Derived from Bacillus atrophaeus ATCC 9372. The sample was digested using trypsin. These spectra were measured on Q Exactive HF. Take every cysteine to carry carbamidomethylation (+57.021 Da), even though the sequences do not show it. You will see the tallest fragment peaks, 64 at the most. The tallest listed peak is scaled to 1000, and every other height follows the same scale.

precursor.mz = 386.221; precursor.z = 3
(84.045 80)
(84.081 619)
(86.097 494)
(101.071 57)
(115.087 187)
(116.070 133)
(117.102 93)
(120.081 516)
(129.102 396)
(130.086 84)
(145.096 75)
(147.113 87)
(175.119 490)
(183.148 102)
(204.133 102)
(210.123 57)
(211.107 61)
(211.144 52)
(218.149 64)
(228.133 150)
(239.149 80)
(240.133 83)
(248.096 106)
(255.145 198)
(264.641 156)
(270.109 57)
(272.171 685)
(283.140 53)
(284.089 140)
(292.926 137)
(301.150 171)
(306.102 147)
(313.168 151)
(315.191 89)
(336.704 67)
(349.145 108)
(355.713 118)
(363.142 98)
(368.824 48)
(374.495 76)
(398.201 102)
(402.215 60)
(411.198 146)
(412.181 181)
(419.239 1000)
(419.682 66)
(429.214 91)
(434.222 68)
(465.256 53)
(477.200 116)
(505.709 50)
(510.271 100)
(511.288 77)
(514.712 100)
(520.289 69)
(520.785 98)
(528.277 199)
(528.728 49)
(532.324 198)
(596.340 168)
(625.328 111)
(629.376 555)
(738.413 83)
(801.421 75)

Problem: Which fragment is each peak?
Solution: 419.24 is y3 | 272.17 is y2 | 84.08 is imm(K-NH3) | 629.38 is y5 | 120.08 is imm(F) | 86.10 is imm(L/I) | 175.12 is y1 | 528.28 is b5 | 255.15 is y2-NH3 | 532.32 is y4 | 301.15 is internal-KGD | 264.64 is b5²⁺ | 313.17 is b6²⁺ | 228.13 is b2 | 625.33 is b6 | 398.20 is internal-KGDP | 183.15 is internal-PL-CO | 510.27 is b5-H2O | 315.19 is y5²⁺ | 738.41 is b7 | 84.05 is imm(Q-NH3) | 801.42 is y7 | 520.29 is y9-H2O²⁺ | 211.11 is b2-NH3 | 402.22 is y3-NH3 | 210.12 is y3²⁺ | 270.11 is internal-GDP | 101.07 is imm(Q) | 211.14 is internal-PL

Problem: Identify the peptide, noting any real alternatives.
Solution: VQKGDPLFPR
ID confidence: 99%

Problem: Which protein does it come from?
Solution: Methionine--tRNA ligase (metG, A0ABM5M3D2), residues 513 to 522.

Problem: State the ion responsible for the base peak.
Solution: m/z 419.239 = y3; the last 3 residues (FPR), charge 1+.

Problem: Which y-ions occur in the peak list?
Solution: y1, y2, y3, y4, y5 and y7.